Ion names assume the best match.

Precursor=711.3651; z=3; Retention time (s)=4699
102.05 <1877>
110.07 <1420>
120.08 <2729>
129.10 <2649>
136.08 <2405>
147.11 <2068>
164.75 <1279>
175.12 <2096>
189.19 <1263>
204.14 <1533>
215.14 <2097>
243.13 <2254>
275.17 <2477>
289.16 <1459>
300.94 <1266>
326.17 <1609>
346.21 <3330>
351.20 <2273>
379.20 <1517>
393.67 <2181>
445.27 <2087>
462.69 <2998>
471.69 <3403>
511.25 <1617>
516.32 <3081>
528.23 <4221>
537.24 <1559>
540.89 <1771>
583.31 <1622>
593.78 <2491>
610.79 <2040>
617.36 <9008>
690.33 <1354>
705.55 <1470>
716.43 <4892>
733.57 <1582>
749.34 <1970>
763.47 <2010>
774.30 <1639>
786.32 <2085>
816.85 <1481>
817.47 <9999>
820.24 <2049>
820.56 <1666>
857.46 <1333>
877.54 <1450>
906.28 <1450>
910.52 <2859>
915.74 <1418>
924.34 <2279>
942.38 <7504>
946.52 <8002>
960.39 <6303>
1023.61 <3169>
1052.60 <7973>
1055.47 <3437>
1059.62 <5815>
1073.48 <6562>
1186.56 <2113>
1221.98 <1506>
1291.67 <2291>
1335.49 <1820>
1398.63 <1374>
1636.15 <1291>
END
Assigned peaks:
ion	m/z
y1	147.11
y2	204.14
y3	275.17
y4	346.21
y5	445.27
y6	516.32
y7	617.36
y8	716.43
y9	817.47
y10	946.52
y11	1059.62
b6	528.23
b8	786.32
b10	960.39
b11	1073.48
b12	1186.56
y1-H2O	129.10
b10-H2O	942.38
b11-H2O	1055.47
b14-H2O	1398.63
int LE-CO	215.14
int LE	243.13
imm E	102.05
Match: TPGSNAEESSILETVTAVAAGK
P(correct): 95%
Modified residues: none
Elemental formula: C89H150N24O36
Precursor error: +4.2 ppm
From protein: Tripartite motif-containing protein 2 (TRIM2, Q9C040)
Protein positions: 93-114
Organism: Homo sapiens
Neutral mass: 2131.073 Da
Residues the ladder does not order: T1-A6

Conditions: The origin of the sample is Homo sapiens. Digestion enzyme: trypsin. The spectra were recorded with HCD fragmentation.